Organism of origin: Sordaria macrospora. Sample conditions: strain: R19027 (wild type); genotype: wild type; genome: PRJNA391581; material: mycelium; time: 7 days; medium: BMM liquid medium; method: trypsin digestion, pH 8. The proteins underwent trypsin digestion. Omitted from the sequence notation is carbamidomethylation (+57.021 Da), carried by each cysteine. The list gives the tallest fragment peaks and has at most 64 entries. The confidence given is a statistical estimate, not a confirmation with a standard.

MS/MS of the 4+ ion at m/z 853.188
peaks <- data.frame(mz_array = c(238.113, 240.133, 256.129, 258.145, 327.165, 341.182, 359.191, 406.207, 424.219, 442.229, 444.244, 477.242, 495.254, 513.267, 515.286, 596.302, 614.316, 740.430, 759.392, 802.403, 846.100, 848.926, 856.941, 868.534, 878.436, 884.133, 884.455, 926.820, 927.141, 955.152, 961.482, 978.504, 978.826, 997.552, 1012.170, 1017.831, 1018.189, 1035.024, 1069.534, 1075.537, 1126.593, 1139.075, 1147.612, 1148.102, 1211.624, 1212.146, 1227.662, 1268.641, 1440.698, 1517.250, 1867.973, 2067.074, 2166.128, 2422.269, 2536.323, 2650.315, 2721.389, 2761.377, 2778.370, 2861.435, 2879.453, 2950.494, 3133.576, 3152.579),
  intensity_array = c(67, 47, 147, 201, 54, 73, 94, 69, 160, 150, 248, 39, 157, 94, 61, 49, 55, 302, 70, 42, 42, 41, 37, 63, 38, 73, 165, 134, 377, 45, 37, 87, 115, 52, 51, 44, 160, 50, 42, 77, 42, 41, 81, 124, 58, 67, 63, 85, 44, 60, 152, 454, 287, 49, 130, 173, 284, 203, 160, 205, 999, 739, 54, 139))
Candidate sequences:
#1 SVATTATGANNQQVAQRPSATQTEEKPKAPAEK (confidence 99%)
Modifications: none; Formula: C141H237N45O53; Explained intensity: 73%; Backbone bonds with an ion: 20 of 32; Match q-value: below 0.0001; From protein: SHSP domain-containing protein (SMACR_04230, A0A8S8ZTD5); Taxon: Sordaria macrospora
Ions assigned:
- y27, 2879.453
- y28, 2950.494
- y19, 2067.074
- y7, 740.430
- y20, 2166.128
- y25, 2721.389
- y4, 444.244
- y27-H2O, 2861.435
- y26-NH3, 2761.377
- b3, 258.145
- y24, 2650.315
- y26, 2778.370
- y17, 1867.973
- b5-H2O, 442.229
- PSA internal, 256.129
- y30, 3152.579
- y26+++, 926.820
- y23, 2536.323
- b4, 359.191
- b6-H2O, 513.267
- y23++, 1268.641
- y21++, 1147.612
- y24+++, 884.133
- b4-H2O, 341.182
- y11, 1227.662
- y8, 868.534
- y5, 515.286
- y29-H2O++, 1517.250
- y22++, 1211.624
- b7-H2O, 614.316
- y9, 997.552
- y22, 2422.269
- b3-H2O, 240.133
- y10, 1126.593
- y23+++, 846.100
- prec-NH3++++, 848.926
- y21-NH3++, 1139.075